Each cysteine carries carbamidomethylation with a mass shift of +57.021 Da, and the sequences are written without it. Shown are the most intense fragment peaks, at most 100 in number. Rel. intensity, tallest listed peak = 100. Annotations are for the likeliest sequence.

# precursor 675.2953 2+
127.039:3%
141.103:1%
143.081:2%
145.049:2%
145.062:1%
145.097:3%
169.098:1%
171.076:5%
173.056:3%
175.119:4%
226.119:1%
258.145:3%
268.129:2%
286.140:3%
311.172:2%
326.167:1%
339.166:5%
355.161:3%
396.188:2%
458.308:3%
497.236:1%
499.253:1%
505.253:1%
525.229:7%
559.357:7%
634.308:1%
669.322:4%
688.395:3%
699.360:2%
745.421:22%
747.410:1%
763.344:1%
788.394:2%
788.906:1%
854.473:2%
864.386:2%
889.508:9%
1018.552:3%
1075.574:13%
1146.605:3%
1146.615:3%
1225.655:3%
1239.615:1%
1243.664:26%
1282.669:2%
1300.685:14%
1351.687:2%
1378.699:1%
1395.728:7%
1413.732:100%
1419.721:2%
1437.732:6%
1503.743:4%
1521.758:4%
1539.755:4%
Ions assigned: [(175.119, "y1"), (864.386, "y7"), (634.308, "y5"), (326.167, "b3"), (505.253, "y4"), (763.344, "y6")]
Matches:
- (pyro)-QLTCTEEMAQR: fairly high
Mods: cyclisation to pyroglutamate on the N-terminus | Elemental formula: C53H88N16O21S2 | Calculated monoisotopic mass: 1348.5751 Da | Error: +0.7 ppm | Intensity explained: 3% | Cleavages seen: 6 of 10 | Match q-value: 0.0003 | Protein: Na(+)/H(+) exchange regulatory cofactor NHE-RF2 (NHERF2, Q15599) | Location: 100-110 | Organism: Homo sapiens | Observed mass: 1348.576 Da | Order not shown by the fragments: Q1-T3, M8-Q10

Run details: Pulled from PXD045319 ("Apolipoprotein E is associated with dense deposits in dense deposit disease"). Sample species: Homo sapiens. The study compares the glomerular proteome of two forms of C3 glomerulopathy, dense deposit disease and C3 glomerulonephritis, to explain why deposits appear dense only in dense deposit disease. Glomeruli were laser-microdissected from kidney biopsies of patient cases and controls and analysed by label-free LC-MS/MS. The sample: material: laser-microdissected glomeruli (FFPE kidney biopsy). The proteins underwent trypsin digestion.